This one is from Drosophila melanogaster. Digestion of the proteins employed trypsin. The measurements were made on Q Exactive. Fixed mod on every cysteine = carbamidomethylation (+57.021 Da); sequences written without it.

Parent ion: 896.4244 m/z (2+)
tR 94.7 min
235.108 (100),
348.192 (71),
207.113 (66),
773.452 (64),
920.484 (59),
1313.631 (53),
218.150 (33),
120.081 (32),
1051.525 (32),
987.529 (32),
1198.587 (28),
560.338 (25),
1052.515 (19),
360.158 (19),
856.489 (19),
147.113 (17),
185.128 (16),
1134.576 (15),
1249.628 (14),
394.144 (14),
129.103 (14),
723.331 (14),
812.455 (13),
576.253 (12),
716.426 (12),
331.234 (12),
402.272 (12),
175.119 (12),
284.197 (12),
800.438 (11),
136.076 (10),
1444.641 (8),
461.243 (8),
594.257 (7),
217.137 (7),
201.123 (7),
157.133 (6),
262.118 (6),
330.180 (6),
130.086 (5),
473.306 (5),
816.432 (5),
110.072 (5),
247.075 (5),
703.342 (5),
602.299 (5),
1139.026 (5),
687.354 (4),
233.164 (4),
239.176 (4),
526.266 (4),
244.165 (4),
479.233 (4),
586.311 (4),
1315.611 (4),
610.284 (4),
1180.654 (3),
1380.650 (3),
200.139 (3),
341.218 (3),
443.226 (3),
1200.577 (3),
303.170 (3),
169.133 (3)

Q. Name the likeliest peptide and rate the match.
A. {"SFLMDFMM(ox)GGVSAAIAK": 0.99}

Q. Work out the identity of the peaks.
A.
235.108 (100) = b2,
348.192 (71) = b3,
207.113 (66) = a2,
773.452 (64) = y9,
920.484 (59) = y10,
1313.631 (53) = y13,
218.150 (33) = y2,
120.081 (32) = F immonium,
1051.525 (32) = y11,
987.529 (32) = y11-CH4SO,
1198.587 (28) = y12,
560.338 (25) = y6,
1052.515 (19) = ?,
360.158 (19) = internal LMD,
856.489 (19) = y10-CH4SO,
147.113 (17) = y1,
185.128 (16) = internal AI,
1134.576 (15) = ?,
1249.628 (14) = y13-CH4SO,
394.144 (14) = internal MDF,
129.103 (14) = y1-H2O,
723.331 (14) = ?,
812.455 (13) = ?,
576.253 (12) = b5-H2O,
716.426 (12) = y8,
331.234 (12) = y3,
402.272 (12) = y4,
175.119 (12) = ?,
284.197 (12) = ?,
800.438 (11) = ?,
136.076 (10) = ?,
1444.641 (8) = ?,
461.243 (8) = ?,
594.257 (7) = b5,
217.137 (7) = ?,
201.123 (7) = y2-NH3,
157.133 (6) = internal AI-CO,
262.118 (6) = ?,
330.180 (6) = b3-H2O,
130.086 (5) = y1-NH3,
473.306 (5) = y5,
816.432 (5) = ?,
110.072 (5) = ?,
247.075 (5) = internal MD,
703.342 (5) = ?,
602.299 (5) = ?,
1139.026 (5) = ?,
687.354 (4) = ?,
233.164 (4) = ?,
239.176 (4) = ?,
526.266 (4) = y11++,
244.165 (4) = ?,
479.233 (4) = b4,
586.311 (4) = ?,
1315.611 (4) = ?,
610.284 (4) = ?,
1180.654 (3) = ?,
1380.650 (3) = ?,
200.139 (3) = y2-H2O,
341.218 (3) = ?,
443.226 (3) = ?,
1200.577 (3) = ?,
303.170 (3) = ?,
169.133 (3) = ?